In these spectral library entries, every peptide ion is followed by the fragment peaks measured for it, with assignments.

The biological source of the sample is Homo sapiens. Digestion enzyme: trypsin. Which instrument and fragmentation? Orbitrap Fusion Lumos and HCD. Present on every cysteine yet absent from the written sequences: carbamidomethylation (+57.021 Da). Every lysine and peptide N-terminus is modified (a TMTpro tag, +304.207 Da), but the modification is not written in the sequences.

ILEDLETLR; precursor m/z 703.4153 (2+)
110.071 [52]
120.081 [140]
136.076 [53]
158.093 [46] y(1)-NH3
159.092 [44]
175.119 [307] y(1)
178.399 [51]
178.403 [425]
178.410 [999]
187.144 [43]
217.134 [62]
230.170 [103]
263.139 [246]
271.176 [38] y(2)-NH3
288.203 [56] y(2)
305.215 [111] intact tag
358.161 [36] internal-LED
372.224 [38] y(3)-NH3
388.289 [38]
389.251 [182] y(3)
390.304 [92] a(1)
405.159 [37]
418.299 [264] b(1)
451.321 [231]
452.284 [68]
531.384 [80] b(2)
564.405 [36]
580.342 [102]
582.362 [41]
604.364 [90]
631.378 [614] y(5)
649.364 [39]
660.426 [61] b(3)
677.344 [53]
694.412 [61] p-H2O^2
712.377 [49]
740.373 [200]
746.405 [153] y(6)
775.453 [410] b(4)
831.419 [37]
875.446 [52] y(7)
888.539 [77] b(5)
956.501 [36]
984.495 [50]
988.531 [237] y(8)
1017.580 [160] b(6)
1100.617 [69] b(7)-H2O
1118.627 [77] b(7)
1173.651 [48]
1176.659 [84]
1227.665 [86]
1230.674 [36]
1231.682 [49]
1232.684 [68]
1233.683 [85]
1243.691 [146]
1244.688 [501]
1245.688 [717]
1248.699 [353]
1249.702 [446]
1250.706 [688]
1273.681 [35]
1274.687 [43]
1279.704 [39]
Reliability: very strong

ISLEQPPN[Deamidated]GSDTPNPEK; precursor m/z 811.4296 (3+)
110.071 [74]
136.076 [38]
156.077 [45]
167.081 [46]
178.408 [999]
212.103 [138] internal-PN
230.170 [114]
233.180 [43]
305.214 [125] intact tag
310.140 [81] internal-PPN[Deamidated]
339.212 [139] y(3)^2
384.222 [65]
388.288 [53]
390.303 [45] a(1)
416.221 [93]
418.299 [156] b(1)
420.242 [181]
444.759 [49] y(5)^2
451.320 [319] y(1)
472.167 [55] internal-PN[Deamidated]GSD
472.763 [53]
505.331 [104] b(2)
516.280 [43]
541.785 [64]
550.791 [71]
567.309 [38]
569.220 [80] internal-PPN[Deamidated]GSD
580.363 [83] y(2)
614.384 [46]
618.415 [170] b(3)
626.278 [37]
651.437 [53]
652.257 [51]
670.268 [84]
677.416 [613] y(3)
694.376 [35]
696.353 [118]
698.359 [68]
705.393 [38]
721.349 [35]
730.864 [103] y(11)^2
739.395 [92]
747.458 [333] b(4)
764.485 [84]
770.385 [52] y(12)-H2O^2
778.752 [81]
779.390 [324] y(12)^2
783.382 [75]
783.447 [37]
790.878 [47]
791.460 [72] y(4)
802.429 [59]
847.522 [105] a(5)
875.516 [643] b(5)
888.512 [253] y(5)
901.980 [55]
944.437 [42]
989.558 [49] y(6)
1138.605 [57]
1202.607 [46]
1248.640 [44] y(9)
1460.716 [68] y(11)
1465.721 [37]
1466.733 [44]
Reliability: strong

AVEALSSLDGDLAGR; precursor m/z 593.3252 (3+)
149.441 [37]
149.451 [44]
149.461 [41]
149.466 [43]
149.475 [57]
149.480 [40]
149.485 [74]
149.490 [59]
149.495 [75]
149.500 [79]
149.504 [67]
149.509 [139]
149.514 [128]
149.519 [233]
149.524 [230]
149.529 [251]
149.534 [609]
149.540 [630]
149.545 [277]
149.550 [236]
149.555 [250]
149.560 [139]
149.565 [148]
149.570 [77]
149.575 [77]
149.580 [76]
149.584 [63]
149.589 [78]
149.594 [44]
149.599 [59]
149.604 [39]
149.609 [40]
149.614 [44]
149.623 [46]
173.128 [83]
175.119 [61] y(1)
178.406 [347]
232.140 [65] y(2)
254.150 [38]
285.009 [47]
288.082 [37] internal-DGD
303.177 [76] y(3)
338.203 [52]
355.070 [163]
376.251 [137] b(1)
416.261 [280] y(4)
429.256 [46]
475.320 [216] b(2)
531.288 [51] y(5)
588.310 [455] y(6)
603.360 [36]
604.363 [709] b(3)
674.397 [45]
675.400 [999] b(4)
703.337 [564] y(7)
788.484 [137] b(5)
816.420 [183] y(8)
857.505 [58] b(6)-H2O
903.452 [237] y(9)
926.526 [44]
944.537 [83] b(7)-H2O
954.463 [60]
972.474 [45] y(10)-H2O
990.484 [291] y(10)
Reliability: very strong